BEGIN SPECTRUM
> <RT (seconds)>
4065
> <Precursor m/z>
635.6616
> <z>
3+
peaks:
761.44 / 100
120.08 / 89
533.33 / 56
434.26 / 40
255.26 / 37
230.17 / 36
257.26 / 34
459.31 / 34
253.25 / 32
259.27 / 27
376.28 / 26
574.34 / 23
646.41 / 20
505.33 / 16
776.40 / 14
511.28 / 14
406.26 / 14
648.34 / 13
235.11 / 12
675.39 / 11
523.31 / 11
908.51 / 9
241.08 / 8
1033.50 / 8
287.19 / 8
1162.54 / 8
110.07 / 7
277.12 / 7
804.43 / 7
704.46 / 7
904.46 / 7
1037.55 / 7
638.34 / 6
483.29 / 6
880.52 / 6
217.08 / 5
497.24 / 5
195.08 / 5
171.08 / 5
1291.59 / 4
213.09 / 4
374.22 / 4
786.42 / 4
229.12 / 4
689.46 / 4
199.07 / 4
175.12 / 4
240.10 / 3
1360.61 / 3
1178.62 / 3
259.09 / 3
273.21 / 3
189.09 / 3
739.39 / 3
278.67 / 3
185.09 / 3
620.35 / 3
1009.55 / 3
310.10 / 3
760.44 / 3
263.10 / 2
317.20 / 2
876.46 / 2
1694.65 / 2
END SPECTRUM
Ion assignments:
376.28  y1 +K[TMT6plex]
523.31  y2 +M[Oxidation]
638.34  y3 +D
739.39  y4 +T
287.19  b1 +[TMT6plex]-G
434.26  b2 +F
533.33  b3 +V
646.41  b4 +I
761.44  b5 +D
908.51  b6 +F
1037.55  b7 +E
459.31  y2-CH4SO
574.34  y3-CH4SO
675.39  y4-CH4SO
804.43  y5-CH4SO
406.26  a2
505.33  a3
880.52  a6
1009.55  a7
189.09  int(TD-CO)
199.07  int(TD-H2O)
217.08  int(TD)
229.12  int(ID)
235.11  int(DF-CO)
241.08  int(EE-H2O)
259.09  int(EE)
263.10  int(DF)
277.12  int(FE)
120.08  Imm-F
230.17  intact tag
Match: [TMT6plex]-GFVIDFEETDM[Oxidation]K[TMT6plex] (prob. 0.99)
PTMs: a TMT 6/10/11-plex tag on the N-terminus, oxidation on M11 and a TMT 6/10/11-plex tag on K12
Elemental formula: C80[13C]8H135N15[15N]2O27S
Theoretical neutral mass: 1903.9643 Da
From protein: Oil body-associated protein 2A (KIW84_015179, A0A9D5BQ22)
Species: Pisum sativum
Precursor neutral mass: 1903.963 Da
Stretches of unproven order: none

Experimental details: Organism of origin: Lathyrus oleraceus subsp. oleraceus. Conditions of this sample: material: seed protein isolate. Proteins were subjected to digestion with trypsin. Spectrometer: Q Exactive.